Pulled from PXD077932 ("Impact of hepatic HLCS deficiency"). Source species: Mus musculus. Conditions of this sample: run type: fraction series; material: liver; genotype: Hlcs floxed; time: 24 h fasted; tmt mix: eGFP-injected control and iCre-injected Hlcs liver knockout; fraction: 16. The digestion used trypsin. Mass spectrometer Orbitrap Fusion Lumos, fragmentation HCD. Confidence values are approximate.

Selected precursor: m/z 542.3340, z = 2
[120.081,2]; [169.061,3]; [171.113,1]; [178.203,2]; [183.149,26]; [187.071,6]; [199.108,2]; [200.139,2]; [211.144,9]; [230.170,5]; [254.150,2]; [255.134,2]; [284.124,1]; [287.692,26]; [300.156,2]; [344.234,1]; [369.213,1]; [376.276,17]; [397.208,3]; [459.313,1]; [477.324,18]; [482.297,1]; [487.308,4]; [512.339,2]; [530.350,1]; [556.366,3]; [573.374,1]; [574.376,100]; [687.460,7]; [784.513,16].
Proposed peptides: {"EGIPLPTK(+229.16)": "almost certain"}
Modifications: a TMT 6/10/11-plex tag on K8; Precursor error: -0.4 ppm; Bonds covered: 6 of 7; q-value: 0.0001; From protein: Large ribosomal subunit protein uL11m (Mrpl11, Q9CQF0); Species: Mus musculus; Precursor neutral mass: 1082.653 Da
Annotated peaks: 169.061 -> b2-H2O, 171.113 -> GI internal, 183.149 -> IP-CO internal, 187.071 -> b2, 199.108 -> PT internal, 211.144 -> IP internal, 230.170 -> whole tag, 300.156 -> b3, 344.234 -> y4^2, 369.213 -> a4, 376.276 -> y1, 397.208 -> b4, 459.313 -> y2-H2O, 477.324 -> y2, 556.366 -> y3-H2O, 574.376 -> y3, 687.460 -> y4, 784.513 -> y5